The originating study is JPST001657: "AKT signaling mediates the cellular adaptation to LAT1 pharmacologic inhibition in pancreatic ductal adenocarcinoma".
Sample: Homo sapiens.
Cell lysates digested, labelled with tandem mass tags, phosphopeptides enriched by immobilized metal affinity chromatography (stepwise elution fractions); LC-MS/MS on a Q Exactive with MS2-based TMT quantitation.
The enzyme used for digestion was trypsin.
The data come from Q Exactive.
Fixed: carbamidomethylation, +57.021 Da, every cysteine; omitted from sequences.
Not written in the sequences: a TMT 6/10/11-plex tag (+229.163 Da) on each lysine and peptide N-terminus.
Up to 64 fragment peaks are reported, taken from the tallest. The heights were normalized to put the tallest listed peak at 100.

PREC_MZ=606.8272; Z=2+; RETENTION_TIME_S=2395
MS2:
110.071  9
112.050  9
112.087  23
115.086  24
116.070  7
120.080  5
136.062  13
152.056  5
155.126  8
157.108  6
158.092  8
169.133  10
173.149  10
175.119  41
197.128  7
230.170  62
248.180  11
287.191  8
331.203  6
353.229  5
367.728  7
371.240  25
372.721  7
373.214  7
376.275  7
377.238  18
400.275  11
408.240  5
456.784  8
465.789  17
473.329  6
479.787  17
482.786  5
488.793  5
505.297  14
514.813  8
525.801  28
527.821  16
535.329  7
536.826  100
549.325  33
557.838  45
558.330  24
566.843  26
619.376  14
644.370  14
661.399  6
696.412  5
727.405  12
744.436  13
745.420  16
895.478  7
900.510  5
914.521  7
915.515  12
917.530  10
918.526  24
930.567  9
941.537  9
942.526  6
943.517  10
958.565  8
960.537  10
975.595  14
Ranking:
1. FQRT(ph)PVR: highly likely
Modified residues: phosphorylation on T4
Chemical formula: C48[13C]4H87N15[15N]O15P
Mass error: +1.6 ppm
Bonds covered: 5 of 6
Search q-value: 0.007
From protein: Rho GTPase-activating protein 11A (ARHGAP11A, Q6P4F7)
Species: Homo sapiens
Neutral mass: 1211.640 Da
Residues whose order the peaks leave open: P5-V6
Marked peaks:
whole tag	230.17
parent-H3PO4 2+	557.84
y1	175.12
y3	371.24
imm. R-NH3	112.09
b1	377.24
b2	505.30
b3-NH3	644.37
b4-H3PO4	744.44
y1-NH3	158.09
b4-H3PO4 2+	372.72
b3	661.40
y1-H2O	157.11
imm. F	120.08
y3-H2O	353.23